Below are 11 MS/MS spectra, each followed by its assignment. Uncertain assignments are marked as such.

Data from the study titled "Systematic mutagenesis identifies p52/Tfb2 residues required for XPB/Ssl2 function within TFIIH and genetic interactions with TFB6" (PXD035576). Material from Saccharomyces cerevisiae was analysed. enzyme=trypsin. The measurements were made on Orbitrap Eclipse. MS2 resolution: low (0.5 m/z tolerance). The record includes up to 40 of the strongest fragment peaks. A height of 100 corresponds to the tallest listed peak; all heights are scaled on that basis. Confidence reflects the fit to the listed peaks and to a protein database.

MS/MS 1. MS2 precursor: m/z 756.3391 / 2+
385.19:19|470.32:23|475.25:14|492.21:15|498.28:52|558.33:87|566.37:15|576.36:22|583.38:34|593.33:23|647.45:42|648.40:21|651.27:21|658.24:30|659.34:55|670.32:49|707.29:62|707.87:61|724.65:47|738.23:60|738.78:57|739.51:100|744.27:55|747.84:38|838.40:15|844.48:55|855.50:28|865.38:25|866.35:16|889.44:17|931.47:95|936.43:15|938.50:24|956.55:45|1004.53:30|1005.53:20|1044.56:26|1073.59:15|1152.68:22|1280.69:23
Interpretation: VGACTDEEMTISQK
P(correct): 60%
Fragment annotation:
| m/z | ion |
|---|---|
| 475.25 | y4 |
| 576.36 | y5 |
| 658.24 | b7-18 |
| 707.29 | y6 |
| 936.43 | b9 |

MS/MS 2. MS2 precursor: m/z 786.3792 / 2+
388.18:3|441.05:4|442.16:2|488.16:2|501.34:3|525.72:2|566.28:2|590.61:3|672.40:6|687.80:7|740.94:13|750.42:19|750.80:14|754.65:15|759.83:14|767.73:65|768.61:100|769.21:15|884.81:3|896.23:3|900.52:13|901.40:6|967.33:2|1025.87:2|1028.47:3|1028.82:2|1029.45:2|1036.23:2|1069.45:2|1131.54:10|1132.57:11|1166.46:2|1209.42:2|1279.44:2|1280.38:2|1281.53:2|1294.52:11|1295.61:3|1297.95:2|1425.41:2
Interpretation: NYYCQNPSTLIQK
P(correct): 90%
Fragment annotation:
| m/z | ion |
|---|---|
| 388.18 | y3 |
| 441.05 | b3 |
| 501.34 | y4 |
| 566.28 | y10^2 |
| 769.21 | b6-17 |
| 900.52 | y8 |
| 901.40 | y8 isotope |
| 1028.47 | y9 |
| 1131.54 | y10 |
| 1166.46 | b10-18 |
| 1279.44 | b11-18 |
| 1294.52 | y11 |
| 1295.61 | y11 isotope |
| 1425.41 | b12 |

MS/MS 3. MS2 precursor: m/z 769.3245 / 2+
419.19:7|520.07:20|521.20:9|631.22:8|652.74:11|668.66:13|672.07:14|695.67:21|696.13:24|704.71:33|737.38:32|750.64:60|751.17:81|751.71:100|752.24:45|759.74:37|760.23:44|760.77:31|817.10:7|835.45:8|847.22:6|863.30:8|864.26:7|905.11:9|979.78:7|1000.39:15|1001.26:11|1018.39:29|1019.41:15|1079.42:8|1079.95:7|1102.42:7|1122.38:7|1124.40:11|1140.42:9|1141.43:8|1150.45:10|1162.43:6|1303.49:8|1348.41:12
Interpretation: no reliable match

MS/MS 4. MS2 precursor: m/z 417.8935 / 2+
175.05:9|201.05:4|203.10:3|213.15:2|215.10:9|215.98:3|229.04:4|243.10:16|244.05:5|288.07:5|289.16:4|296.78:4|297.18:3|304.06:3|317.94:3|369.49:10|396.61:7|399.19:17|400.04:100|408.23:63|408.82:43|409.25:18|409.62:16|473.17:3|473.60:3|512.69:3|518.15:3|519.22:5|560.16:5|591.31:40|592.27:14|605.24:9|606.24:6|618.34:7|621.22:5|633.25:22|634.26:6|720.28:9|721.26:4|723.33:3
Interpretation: unidentified

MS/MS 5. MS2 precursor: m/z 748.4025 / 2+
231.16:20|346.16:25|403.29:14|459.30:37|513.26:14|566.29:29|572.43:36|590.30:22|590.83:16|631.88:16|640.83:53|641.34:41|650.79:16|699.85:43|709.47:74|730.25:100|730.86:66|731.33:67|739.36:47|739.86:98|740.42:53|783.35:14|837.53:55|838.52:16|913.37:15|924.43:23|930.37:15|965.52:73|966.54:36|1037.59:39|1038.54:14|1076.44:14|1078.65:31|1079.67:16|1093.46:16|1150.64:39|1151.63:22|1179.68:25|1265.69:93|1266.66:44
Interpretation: no confident match

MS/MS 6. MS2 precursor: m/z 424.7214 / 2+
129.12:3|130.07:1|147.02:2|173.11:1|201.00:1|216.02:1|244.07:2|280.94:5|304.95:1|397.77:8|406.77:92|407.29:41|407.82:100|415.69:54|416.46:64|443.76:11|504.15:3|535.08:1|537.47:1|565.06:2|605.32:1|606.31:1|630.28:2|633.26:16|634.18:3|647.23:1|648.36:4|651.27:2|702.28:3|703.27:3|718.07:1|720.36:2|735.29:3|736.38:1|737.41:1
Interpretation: KDTVEEK
P(correct): 70%
Fragment annotation:
| m/z | ion |
|---|---|
| 129.12 | y1-18 |
| 415.69 | p-18^2 |
| 504.15 | y4 |
| 720.36 | y6 |

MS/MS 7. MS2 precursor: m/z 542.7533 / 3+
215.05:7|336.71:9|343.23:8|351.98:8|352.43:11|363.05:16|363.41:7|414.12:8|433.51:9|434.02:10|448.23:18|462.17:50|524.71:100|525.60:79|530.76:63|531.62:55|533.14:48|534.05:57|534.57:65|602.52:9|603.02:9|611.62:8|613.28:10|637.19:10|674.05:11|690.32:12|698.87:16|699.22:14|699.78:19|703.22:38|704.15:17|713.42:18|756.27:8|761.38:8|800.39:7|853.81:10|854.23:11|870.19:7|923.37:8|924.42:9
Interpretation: unassigned

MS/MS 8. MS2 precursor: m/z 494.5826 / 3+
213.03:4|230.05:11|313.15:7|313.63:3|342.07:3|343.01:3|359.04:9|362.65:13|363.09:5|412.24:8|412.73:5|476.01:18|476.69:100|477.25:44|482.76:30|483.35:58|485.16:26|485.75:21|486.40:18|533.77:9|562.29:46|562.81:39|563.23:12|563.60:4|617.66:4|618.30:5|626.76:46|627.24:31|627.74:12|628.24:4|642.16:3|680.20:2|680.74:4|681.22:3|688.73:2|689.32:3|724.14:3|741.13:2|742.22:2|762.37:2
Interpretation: DNEGNEVVPKPQR
P(correct): 99%
Fragment annotation:
| m/z | ion |
|---|---|
| 213.03 | b2-17 |
| 230.05 | b2 |
| 342.07 | b3-17 |
| 359.04 | b3 |
| 362.65 | y6^2 |
| 412.24 | y7^2 |
| 476.69 | y8^2 |
| 533.77 | y9^2 |
| 562.29 | y10^2 |
| 626.76 | y11^2 |

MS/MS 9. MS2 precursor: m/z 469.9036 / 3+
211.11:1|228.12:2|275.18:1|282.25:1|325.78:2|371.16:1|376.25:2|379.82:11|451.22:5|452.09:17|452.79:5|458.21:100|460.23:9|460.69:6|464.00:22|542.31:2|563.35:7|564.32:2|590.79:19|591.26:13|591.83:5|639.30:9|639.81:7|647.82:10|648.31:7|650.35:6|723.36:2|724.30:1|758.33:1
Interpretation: KLNGEDTSSTVEK
P(correct): 90%
Fragment annotation:
| m/z | ion |
|---|---|
| 325.78 | y6^2 |
| 376.25 | y7^2 |
| 379.82 | b7^2 |
| 464.00 | p-18^3 |
| 542.31 | b5 |
| 563.35 | y5 |
| 564.32 | y5 isotope |
| 639.30 | b6-18 |
| 650.35 | y6 |
| 758.33 | b7 |

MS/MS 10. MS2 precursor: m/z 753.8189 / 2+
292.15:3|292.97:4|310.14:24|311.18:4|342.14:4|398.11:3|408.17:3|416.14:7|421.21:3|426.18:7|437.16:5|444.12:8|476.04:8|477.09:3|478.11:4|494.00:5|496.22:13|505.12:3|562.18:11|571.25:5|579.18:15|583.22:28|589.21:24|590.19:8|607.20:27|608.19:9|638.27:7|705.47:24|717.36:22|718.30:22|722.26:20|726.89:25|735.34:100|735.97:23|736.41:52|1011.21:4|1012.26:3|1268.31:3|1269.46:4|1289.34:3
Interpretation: HTAADSSMNQMDAK
P(correct): 90%
Fragment annotation:
| m/z | ion |
|---|---|
| 292.15 | b3-18 |
| 310.14 | b3 |
| 478.11 | b5-18 |
| 496.22 | b5 |
| 583.22 | b6 |
| 1289.34 | b12 |

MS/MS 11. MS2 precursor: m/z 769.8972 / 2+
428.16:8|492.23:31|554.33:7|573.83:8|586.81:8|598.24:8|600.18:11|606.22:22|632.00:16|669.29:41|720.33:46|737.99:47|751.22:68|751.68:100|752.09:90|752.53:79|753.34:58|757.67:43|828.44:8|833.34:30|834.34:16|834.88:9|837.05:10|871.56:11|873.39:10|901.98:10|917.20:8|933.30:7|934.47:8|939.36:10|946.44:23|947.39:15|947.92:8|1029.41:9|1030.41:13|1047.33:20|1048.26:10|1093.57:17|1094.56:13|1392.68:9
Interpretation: SSGTLM(ox)INLNPTFK
P(correct): 90%
Fragment annotation:
| m/z | ion |
|---|---|
| 428.16 | b5-18 |
| 492.23 | y4 |
| 606.22 | y5 |
| 833.34 | y7 |
| 834.34 | y7 isotope |
| 933.30 | b9 |
| 946.44 | y8 |
| 947.39 | y8 isotope |
| 1029.41 | b10-18 |
| 1030.41 | b10-17 |
| 1047.33 | b10 |
| 1048.26 | b10 isotope |
| 1093.57 | y9 |
| 1094.56 | y9 isotope |
| 1392.68 | b13 |